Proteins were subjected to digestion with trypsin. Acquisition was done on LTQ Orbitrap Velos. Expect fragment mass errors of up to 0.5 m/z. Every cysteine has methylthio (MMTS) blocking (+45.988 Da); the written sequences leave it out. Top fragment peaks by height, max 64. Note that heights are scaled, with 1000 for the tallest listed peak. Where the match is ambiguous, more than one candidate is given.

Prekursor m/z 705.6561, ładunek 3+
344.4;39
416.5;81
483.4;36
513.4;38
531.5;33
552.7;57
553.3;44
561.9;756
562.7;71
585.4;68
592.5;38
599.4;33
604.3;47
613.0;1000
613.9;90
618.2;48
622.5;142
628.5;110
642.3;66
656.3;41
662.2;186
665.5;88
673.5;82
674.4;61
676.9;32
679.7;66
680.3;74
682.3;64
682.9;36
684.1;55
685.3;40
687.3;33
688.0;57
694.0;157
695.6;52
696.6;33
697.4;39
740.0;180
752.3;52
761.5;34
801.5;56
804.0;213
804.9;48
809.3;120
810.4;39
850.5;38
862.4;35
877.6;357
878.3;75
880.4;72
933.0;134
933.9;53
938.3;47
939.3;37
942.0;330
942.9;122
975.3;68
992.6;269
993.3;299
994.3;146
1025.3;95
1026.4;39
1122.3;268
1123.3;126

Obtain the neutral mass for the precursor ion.
It comes to 2113.946 Da, via (m/z − 1.00728) × 3.

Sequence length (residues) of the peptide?
Length: 17 residues.

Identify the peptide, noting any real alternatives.
1. MTEFKDQLPSEECDKLR	almost certain

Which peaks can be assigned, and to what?
m/z 680.3: y5
m/z 809.3: y6
m/z 938.3: y7
m/z 1025.3: y8
m/z 1122.3: y9
m/z 561.9: y9++
m/z 682.3: y11++
m/z 740.0: y12++
m/z 804.0: y13++
m/z 877.6: y14++
m/z 942.0: y15++
m/z 628.5: y15+++
m/z 992.6: y16++
m/z 752.3: b6
m/z 880.4: b7
m/z 993.3: b8
m/z 850.5: b14++
m/z 933.0: y15-H2O++
m/z 862.4: b7-H2O
m/z 662.2: y5-H2O or y16+++
m/z 810.4: y6 M+1
m/z 994.3: b8 M+1
m/z 1026.4: y8 M+1
m/z 1123.3: y9 M+1

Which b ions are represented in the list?
b6, b7, b8 and b14.